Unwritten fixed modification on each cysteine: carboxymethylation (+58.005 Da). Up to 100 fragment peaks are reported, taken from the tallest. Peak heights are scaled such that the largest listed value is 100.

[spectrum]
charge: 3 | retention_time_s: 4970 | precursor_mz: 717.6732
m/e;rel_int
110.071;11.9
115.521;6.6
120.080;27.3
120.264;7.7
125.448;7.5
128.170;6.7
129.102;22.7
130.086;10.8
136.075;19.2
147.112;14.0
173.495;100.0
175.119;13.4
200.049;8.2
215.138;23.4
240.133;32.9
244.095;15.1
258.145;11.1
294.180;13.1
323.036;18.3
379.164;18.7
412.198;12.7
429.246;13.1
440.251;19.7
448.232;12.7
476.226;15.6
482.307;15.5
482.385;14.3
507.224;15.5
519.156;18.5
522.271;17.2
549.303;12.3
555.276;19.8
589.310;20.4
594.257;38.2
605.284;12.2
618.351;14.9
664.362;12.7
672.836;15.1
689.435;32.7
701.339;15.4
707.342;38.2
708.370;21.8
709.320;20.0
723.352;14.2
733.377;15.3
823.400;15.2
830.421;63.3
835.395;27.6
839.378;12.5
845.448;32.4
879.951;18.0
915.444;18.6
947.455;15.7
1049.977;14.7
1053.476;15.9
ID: ASVPTIQDQASAM(ox)QLSQCAK (confidence 90%)
Modified residues: oxidation on M13 | Chemical formula: C87H147N25O34S2 | Theoretical neutral mass: 2149.9984 Da | Precursor mass error: -0.3 ppm | Backbone bonds with an ion: 8 of 19 | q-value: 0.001 | Source protein: Talin-1 (TLN1, Q9Y490) | Position in protein: 1006-1025 | Precursor neutral mass: 2149.998 Da
Matched peaks: 147.112 is y1 | 379.164 is y3 | 507.224 is y4 | 594.257 is y5 | 707.342 is y6 | 835.395 is y7 | 1053.476 is y9 | 947.455 is y17^2 | 258.145 is b3 | 129.102 is y1-H2O | 130.086 is y1-NH3 | 839.378 is y15-H2O^2 | 915.444 is y17-CH4SO^2 | 240.133 is b3-H2O | 440.251 is PTIQ internal | 555.276 is PTIQD internal

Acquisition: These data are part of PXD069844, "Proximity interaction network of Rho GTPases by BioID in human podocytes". Taxon: Homo sapiens. Sample conditions: material: immortalized podocytes, streptavidin pulldown; treatment: BioID bait Rac1; genotype: nucleotide-free mutant. For digestion, trypsin was used. Instrument of acquisition: Orbitrap Fusion.